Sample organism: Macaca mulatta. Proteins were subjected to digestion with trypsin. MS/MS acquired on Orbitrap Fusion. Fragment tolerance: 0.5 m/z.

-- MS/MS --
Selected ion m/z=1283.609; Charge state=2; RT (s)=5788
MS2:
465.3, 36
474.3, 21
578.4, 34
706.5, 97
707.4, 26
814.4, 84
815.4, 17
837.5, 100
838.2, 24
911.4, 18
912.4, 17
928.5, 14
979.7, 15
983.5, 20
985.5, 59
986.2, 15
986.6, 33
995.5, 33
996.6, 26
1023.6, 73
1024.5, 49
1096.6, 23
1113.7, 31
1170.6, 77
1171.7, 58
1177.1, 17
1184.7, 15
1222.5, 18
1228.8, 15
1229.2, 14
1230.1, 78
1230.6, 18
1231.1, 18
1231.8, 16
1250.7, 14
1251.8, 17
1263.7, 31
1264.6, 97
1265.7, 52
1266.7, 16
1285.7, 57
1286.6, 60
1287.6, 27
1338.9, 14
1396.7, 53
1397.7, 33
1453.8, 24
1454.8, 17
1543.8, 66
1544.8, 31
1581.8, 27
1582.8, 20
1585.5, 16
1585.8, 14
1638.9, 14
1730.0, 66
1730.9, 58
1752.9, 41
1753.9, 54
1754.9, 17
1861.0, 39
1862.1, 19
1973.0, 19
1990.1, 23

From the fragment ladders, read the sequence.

Precursor record: m/z 1283.609 | charge 2+ | neutral mass 2565.203 Da.

y series, C-terminal end first, starting from the mass of water plus a proton (19.018):
y? 474.3: +455.3 = unidentified residues
y? 814.4: +340.1 = unidentified residues
y? 928.5: +114.1 = N
y? 985.5: +57.0 = G
y? 1113.7: +128.2 = Q
y? 1184.7: +71.0 = A
y? 1396.7: +212.0 = tentatively D + P, or L/I + V, order unknown
y? 1543.8: +147.1 = F
y? 1730.0: +186.2 = W
y? 1861.0: +131.0 = M
MH+ minus the last y ion: 705.2 = unidentified residues

We read the b series from the N-terminus, starting from a proton (1.007):
b1 465.3: +464.3 = C(+57.02) with the terminal +304.21
b2 578.4: +113.1 = L/I
b3 706.5: +128.1 = Q
b4 837.5: +131.0 = M
b5 1023.6: +186.1 = W
b6 1170.6: +147.0 = F
b7 1285.7: +115.1 = D
b9 1453.8: +168.1 = tentatively A + P, order unknown
b10 1581.8: +128.0 = Q
b11 1638.9: +57.1 = G
b12 1752.9: +114.0 = N

Across the two ladders, b 1285.7 to the complement of y 1184.7: 96.8 = P

Reading, N- to C-terminus: [TMTpro]-C[Carbamidomethyl]LQMWFDPAQGN<gap 340.1><gap 455.3> (unresolved stretches are given as masses). I and L are not distinguished.

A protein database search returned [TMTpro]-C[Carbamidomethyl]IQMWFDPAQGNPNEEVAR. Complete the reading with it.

The gap of 340.1 is PNE, calculated 340.138.
The gap of 455.3 is EVAR, calculated 455.249.
Calculated mass 2565.207 Da; observed 2565.203 Da.

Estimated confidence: 0.99
Peak annotations:
474.3: y4
814.4: y7 +PNE
928.5: y8 +N
985.5: y9 +G
1113.7: y10 +Q
1184.7: y11 +A
1396.7: y13 +DP
1543.8: y14 +F
1730.0: y15 +W
1861.0: y16 +M
465.3: b1 +[TMTpro]-C[Carbamidomethyl]
578.4: b2 +I
706.5: b3 +Q
837.5: b4 +M
1023.6: b5 +W
1170.6: b6 +F
1285.7: b7 +D
1453.8: b9 +PA
1581.8: b10 +Q
1638.9: b11 +G
1752.9: b12 +N
911.4: y8-NH3
1096.6: y10-NH3
986.2: y17-H2O^2
707.4: b3 13C
815.4: y7 13C
1024.5: b5 13C
1171.7: b6 13C
1397.7: y13 13C
1454.8: b9 13C
1544.8: y14 13C
1582.8: b10 13C
1730.9: y15 13C
1753.9: b12 13C
1862.1: y16 13C